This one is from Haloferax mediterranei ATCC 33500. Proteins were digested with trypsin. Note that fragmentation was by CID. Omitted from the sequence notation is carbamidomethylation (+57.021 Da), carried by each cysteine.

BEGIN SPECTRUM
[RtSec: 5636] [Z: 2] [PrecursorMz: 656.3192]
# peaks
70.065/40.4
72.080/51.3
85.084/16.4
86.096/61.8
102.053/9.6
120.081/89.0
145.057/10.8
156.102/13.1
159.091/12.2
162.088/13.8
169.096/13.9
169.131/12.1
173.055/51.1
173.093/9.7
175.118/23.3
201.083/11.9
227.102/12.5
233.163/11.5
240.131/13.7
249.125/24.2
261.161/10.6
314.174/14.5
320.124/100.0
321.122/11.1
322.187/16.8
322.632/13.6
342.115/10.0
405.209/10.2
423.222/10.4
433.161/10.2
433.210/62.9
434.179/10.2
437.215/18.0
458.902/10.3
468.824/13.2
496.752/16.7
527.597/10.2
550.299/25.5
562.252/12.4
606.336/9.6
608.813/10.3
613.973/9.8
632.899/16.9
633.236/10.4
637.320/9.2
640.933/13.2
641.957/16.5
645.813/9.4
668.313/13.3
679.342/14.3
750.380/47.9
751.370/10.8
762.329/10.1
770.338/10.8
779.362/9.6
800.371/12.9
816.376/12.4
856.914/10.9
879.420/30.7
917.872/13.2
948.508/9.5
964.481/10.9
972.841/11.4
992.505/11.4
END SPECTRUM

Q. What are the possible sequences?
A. (+43.01)-EFLEAEIDFR
Posterior probability: 0.90

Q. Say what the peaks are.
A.
86.10: imm L/I
120.08: imm F
173.06: b1
175.12: y1
233.16: internal-FL-CO
261.16: internal-FL
320.12: b2
322.19: y2
405.21: a3
433.21: b3
437.22: y3
496.75: y8 2+
550.30: y4
562.25: b4
679.34: y5
750.38: y6
762.33: b6
879.42: y7
992.51: y8

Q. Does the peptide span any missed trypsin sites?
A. Count: 0.

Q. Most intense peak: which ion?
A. Identity of m/z 320.124: b2 - the first 2 residues (EF), charge 1+.

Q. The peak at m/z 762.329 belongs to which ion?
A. Peak at m/z 762.329, assigned b6: the first 6 residues (EFLEAE), charge 1+.